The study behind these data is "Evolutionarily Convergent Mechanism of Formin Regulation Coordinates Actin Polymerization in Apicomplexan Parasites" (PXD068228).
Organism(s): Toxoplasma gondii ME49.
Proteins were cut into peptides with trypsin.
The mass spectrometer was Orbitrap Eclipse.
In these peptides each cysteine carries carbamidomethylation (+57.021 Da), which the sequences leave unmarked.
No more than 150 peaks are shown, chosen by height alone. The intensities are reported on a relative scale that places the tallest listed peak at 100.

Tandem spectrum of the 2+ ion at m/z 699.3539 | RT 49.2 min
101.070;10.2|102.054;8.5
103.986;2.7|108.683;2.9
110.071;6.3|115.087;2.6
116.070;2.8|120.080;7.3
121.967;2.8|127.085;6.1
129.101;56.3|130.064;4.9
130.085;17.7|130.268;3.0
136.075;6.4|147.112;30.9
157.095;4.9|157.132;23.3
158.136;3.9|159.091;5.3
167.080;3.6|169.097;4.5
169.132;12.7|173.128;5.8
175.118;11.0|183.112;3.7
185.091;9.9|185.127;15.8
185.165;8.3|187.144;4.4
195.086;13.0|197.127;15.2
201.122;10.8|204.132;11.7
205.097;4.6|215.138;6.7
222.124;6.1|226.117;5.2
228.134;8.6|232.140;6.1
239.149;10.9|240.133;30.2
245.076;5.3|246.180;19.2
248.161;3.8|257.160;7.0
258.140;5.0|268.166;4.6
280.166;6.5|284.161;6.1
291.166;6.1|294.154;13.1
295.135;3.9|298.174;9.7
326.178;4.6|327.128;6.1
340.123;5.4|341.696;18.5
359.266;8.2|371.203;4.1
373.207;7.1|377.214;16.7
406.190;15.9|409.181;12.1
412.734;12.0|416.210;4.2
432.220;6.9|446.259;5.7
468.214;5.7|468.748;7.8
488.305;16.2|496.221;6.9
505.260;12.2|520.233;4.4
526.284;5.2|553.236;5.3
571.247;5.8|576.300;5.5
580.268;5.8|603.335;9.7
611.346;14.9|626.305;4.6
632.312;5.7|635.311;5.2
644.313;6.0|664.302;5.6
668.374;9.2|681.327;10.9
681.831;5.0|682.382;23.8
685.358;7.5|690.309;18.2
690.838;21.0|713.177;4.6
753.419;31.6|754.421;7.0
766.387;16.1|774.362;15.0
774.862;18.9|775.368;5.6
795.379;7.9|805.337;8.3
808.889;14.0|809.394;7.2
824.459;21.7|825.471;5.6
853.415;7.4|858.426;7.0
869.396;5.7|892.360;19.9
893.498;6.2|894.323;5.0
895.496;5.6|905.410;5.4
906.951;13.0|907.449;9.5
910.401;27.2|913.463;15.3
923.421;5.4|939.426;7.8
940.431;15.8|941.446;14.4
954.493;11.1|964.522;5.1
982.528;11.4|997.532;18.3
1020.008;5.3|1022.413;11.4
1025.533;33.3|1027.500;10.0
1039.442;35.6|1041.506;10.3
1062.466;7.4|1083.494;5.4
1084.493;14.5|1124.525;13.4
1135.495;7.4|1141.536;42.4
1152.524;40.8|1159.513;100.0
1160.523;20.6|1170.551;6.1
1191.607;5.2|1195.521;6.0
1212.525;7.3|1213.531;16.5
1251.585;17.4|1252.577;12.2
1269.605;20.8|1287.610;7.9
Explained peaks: 147.112 -> y1; 246.180 -> y2; 359.266 -> y3; 488.305 -> y4; 603.335 -> y5; 766.387 -> y6; 913.463 -> y7; 1027.500 -> y8; 1141.536 -> y9; 1269.605 -> y10; 635.311 -> y10²⁺; 257.160 -> b2; 371.203 -> b3; 632.312 -> b5; 795.379 -> b6; 910.401 -> b7; 1039.442 -> b8; 1152.524 -> b9; 1251.585 -> b10; 626.305 -> b10²⁺; 129.101 -> y1-H2O; 130.085 -> y1-NH3; 1124.525 -> y9-NH3; 239.149 -> b2-H2O; 240.133 -> b2-NH3; 468.214 -> b4-NH3; 1022.413 -> b8-NH3; 1135.495 -> b9-NH3; 690.838 -> p-NH3²⁺; 101.070 -> Imm-Q; 102.054 -> Imm-E; 120.080 -> Imm-F; 136.075 -> Imm-Y; 1252.577 -> b10 13C
Best match: KQNNFYDELVK, 0.99
Modified residues: none; Error: -3.9 ppm; Backbone bonds with an ion: 10 of 10; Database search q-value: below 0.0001; Protein: RNA helicase (TGME49_298020, S8GUE5); Residues: 644-654; Protein's organism: Toxoplasma gondii; Residues whose order the peaks leave open: none